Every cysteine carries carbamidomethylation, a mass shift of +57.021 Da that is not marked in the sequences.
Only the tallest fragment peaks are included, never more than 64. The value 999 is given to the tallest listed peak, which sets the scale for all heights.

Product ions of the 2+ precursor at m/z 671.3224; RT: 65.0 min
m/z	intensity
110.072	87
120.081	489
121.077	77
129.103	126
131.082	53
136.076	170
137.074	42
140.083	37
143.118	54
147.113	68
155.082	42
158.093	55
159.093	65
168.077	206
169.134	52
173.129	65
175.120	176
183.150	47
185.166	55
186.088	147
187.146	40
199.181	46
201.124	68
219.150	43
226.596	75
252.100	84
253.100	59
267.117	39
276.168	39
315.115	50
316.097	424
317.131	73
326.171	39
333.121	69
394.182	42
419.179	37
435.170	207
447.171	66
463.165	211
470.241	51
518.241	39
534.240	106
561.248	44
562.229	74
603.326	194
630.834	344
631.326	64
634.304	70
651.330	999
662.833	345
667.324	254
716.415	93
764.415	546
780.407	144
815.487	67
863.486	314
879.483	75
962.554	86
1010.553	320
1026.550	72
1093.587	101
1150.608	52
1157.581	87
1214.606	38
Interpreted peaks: 175.120 (y1), 276.168 (y2), 667.324 (y5), 780.407 (y6), 879.483 (y7), 1026.550 (y8), 316.097 (b3), 463.165 (b4), 562.229 (b5), 158.093 (y1-NH3), 603.326 (y5-CH4SO), 716.415 (y6-CH4SO), 962.554 (y8-CH4SO), 252.100 (b3-CH4SO), 435.170 (a4), 534.240 (a5), 394.182 (int M(ox)FV), 120.081 (imm F)
Likeliest peptide: (pyro)-QGM(ox)FVIPFM(ox)TR 0.99
Modified residues: cyclisation to pyroglutamate on the N-terminus, oxidation on M3 and oxidation on M9; Elemental formula: C61H92N14O16S2; Intensity explained: 34%; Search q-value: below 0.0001; Species: Arabidopsis thaliana; Residues the ladder does not order: Q1-M3, P7-M9

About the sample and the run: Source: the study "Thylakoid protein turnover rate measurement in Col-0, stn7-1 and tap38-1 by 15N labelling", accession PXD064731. In terms of species, the sample is from Arabidopsis thaliana. Thylakoid proteins reduced (TCEP), alkylated (iodoacetamide), trypsin in-solution digest, C18 desalting; nano-LC (Ultimate 3000, PepMap C18) on Orbitrap Exploris 240 with a long acetonitrile gradient; 15N metabolic labelling for turnover. Recorded for this sample: strain: Col-0; genotype: wild type; treatment: 15N metabolic labelling. Protease used: trypsin. Instrument: Orbitrap Exploris 240 (fragmentation by HCD).